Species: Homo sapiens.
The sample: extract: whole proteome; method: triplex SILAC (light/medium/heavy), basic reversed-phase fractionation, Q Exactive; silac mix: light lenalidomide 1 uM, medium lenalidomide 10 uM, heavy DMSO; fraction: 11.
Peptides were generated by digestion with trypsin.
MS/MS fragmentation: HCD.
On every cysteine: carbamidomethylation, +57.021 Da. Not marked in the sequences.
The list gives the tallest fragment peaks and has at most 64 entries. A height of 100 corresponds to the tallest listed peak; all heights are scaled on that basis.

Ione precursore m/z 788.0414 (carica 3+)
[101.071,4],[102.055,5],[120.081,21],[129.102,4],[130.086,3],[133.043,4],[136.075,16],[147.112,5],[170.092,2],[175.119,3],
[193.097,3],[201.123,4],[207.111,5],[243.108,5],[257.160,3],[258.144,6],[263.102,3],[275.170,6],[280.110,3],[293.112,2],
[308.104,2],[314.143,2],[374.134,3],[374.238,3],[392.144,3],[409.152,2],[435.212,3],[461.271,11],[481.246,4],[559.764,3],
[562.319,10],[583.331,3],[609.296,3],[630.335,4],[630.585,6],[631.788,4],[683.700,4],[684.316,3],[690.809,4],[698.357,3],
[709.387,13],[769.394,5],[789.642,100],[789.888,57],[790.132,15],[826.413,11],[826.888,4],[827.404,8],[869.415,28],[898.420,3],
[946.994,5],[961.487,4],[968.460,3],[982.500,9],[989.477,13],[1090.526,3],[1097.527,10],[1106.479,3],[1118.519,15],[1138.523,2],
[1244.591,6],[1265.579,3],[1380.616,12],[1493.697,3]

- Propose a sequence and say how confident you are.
  GGQALRDAGYEFDICFTSVQK
Confidence: 0.99

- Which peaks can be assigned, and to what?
  y7 869.415
immonium F 120.081
immonium Y 136.075
b11 1118.519
b10 989.477
y6 709.387
b13 1380.616
b9 826.413
y4 461.271
y5 562.319
y9 1097.527
y8 982.500
y2 275.170
y10 1244.591
y2-NH3 258.144
b8 769.394
immonium E 102.055
y1 147.112
b3 243.108
immonium Q 101.071
b13 2+ 690.809
immonium C(cam) 133.043
a10 961.487
y1-H2O 129.102
b11 2+ 559.764
internal EFD-H2O 374.134
y2-H2O 257.160
internal EFD 392.144
y3 374.238
internal FD 263.102
b12 1265.579
y1-NH3 130.086
y7 2+ 435.212
internal CF-CO 280.110
a11 1090.526
b7 698.357
b6 583.331
b14 1493.697
b4 314.143
internal CFT 409.152
internal YE 293.112
internal CF 308.104

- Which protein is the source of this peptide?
  Phosphoglycerate mutase 1 (PGAM1, P18669), residues 41 to 61.

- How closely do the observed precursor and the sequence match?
  The theoretical m/z is 788.0426, which gives an error of -1.5 ppm.

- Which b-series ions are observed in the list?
  b3, b4, b6, b7, b8, b9, b10, b11, b12, b13 and b14.